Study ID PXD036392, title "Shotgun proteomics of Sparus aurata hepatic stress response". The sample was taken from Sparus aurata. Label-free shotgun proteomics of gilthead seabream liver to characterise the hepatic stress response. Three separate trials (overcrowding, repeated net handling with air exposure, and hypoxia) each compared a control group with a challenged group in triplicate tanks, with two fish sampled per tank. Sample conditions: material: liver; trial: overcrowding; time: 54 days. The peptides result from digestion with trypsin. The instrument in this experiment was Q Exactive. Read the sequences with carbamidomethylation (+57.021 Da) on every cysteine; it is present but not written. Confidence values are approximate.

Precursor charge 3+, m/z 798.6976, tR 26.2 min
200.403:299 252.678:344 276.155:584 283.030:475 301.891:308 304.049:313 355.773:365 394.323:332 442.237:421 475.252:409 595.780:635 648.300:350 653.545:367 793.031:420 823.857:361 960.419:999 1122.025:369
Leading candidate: RNEAYTSRPDGEEEGLDAQEK - 0.60
Assigned peaks:
276.155	y2
475.252	y4
595.780	b10^2
793.031	prec-NH3^3
960.419	b17^2